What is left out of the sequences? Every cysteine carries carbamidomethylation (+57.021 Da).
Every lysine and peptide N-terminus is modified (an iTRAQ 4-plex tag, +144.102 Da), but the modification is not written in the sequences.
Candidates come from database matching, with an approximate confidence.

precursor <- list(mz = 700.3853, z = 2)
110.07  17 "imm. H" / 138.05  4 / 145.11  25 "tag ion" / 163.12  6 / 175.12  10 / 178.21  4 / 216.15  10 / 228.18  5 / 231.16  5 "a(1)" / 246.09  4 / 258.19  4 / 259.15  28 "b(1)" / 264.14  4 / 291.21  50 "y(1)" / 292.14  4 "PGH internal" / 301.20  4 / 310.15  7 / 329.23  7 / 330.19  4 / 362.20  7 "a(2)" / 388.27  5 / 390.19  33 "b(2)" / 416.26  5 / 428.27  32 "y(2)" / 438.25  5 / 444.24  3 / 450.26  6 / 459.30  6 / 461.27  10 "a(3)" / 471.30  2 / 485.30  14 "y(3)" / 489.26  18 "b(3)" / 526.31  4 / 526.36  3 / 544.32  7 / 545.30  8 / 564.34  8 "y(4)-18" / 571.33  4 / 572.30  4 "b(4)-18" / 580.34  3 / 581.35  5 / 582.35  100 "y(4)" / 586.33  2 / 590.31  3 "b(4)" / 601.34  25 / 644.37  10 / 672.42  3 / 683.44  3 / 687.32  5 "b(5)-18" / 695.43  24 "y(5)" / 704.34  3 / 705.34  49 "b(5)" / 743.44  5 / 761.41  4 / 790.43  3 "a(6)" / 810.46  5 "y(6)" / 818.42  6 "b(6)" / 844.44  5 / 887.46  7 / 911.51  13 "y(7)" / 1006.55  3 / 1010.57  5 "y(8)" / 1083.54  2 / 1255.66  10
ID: NMVTDIPGHK (secure)
Calculated monoisotopic mass: 1398.7533 Da
Precursor error: +2.0 ppm
From protein: Leucine rich repeat containing 37 (Lrrc37, A2A9H6)
Protein positions: 688-697
Species: Mus musculus
Precursor neutral mass: 1398.756 Da
Order not shown by the fragments: none

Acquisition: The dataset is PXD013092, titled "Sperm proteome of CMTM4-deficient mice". The sample was sourced from Mus musculus. Recorded for this sample: material: sperm; itraq mix: Cmtm4 knockout and wild type. The enzyme used for digestion was trypsin. The instrument in this experiment was Q Exactive.